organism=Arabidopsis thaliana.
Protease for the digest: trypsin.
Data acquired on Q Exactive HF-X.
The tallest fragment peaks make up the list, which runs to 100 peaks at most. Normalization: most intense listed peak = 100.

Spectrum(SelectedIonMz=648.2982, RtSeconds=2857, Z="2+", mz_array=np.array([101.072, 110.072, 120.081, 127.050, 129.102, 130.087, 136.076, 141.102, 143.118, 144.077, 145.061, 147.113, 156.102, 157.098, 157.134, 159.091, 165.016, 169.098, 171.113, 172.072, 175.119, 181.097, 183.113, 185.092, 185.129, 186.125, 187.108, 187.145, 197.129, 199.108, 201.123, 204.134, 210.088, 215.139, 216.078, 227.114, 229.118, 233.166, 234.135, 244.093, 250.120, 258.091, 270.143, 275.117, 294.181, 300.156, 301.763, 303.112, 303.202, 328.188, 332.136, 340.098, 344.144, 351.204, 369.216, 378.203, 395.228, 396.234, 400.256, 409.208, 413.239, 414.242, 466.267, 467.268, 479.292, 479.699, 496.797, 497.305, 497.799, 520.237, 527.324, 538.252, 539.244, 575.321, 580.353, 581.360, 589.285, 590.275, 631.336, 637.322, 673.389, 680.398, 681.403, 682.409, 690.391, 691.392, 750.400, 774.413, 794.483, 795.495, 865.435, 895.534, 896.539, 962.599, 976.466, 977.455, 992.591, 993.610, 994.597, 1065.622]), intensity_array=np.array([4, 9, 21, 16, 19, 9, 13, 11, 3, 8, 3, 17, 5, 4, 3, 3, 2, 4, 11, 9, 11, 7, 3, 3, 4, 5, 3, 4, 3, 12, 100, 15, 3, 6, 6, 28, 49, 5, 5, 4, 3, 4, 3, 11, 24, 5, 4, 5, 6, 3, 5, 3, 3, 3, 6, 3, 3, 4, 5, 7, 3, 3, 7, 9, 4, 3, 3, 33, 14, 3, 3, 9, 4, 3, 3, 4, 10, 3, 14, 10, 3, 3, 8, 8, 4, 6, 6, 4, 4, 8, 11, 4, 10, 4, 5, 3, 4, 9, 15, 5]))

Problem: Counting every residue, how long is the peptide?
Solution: 10 residues in total.

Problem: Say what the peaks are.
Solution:
147.113 → y1 +K
294.181 → y2 +F
409.208 → y3 +D
538.252 → y4 +E
637.322 → y5 +V
750.400 → y6 +L
865.435 → y7 +D
172.072 → b1 +(cam)-N
303.112 → b2 +M
129.102 → y1-H2O
130.087 → y1-NH3
520.237 → y4-H2O
976.466 → y8-NH3
144.077 → a1
275.117 → a2
101.072 → Imm-Q
120.081 → Imm-F

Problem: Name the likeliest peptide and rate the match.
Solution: (cam)-NMQDLVEDFK
Match probability: 90%

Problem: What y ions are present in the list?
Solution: y1, y2, y3, y4, y5, y6 and y7.

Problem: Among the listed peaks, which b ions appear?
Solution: b1 and b2.

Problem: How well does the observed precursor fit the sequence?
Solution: Error in ppm: -3.5 (calculated m/z 648.3005).

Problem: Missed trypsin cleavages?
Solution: No.